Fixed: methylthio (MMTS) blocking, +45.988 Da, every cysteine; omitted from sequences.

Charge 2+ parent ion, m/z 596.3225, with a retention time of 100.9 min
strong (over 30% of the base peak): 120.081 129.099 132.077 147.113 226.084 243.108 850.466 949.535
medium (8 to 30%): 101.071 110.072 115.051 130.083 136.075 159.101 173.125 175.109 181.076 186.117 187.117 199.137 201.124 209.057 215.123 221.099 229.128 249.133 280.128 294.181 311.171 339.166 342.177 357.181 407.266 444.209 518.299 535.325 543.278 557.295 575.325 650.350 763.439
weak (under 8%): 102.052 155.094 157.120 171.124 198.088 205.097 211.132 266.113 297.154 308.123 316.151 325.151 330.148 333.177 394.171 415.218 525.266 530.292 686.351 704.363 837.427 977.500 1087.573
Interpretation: NQVSIDQIFK
Match confidence: confident
Other contenders: none found
PTMs: none; Error: +0.8 ppm; Intensity explained: 50%; Backbone bonds with an ion: 8 of 9; Observed mass: 1190.630 Da
Annotated peaks: 147.113: y1 | 294.181: y2 | 407.266: y3 | 535.325: y4 | 650.350: y5 | 763.439: y6 | 850.466: y7 | 949.535: y8 | 243.108: b2 | 342.177: b3 | 518.299: y4-NH3 | 530.292: y9-H2O++ | 226.084: b2-NH3 | 325.151: b3-NH3 | 525.266: b5-NH3 | 201.124: SI internal | 316.151: SID internal | 415.218: VSID internal | 444.209: SIDQ internal | 101.071: immonium Q | 120.081: immonium F

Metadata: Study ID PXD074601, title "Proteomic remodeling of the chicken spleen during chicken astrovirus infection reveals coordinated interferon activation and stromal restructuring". Sample source (organism): Gallus gallus. Conditions of this sample: strain: specific-pathogen-free White Leghorn; material: spleen; time: 4 days post-infection. Protease for the digest: trypsin. Analysis was carried out on Q Exactive.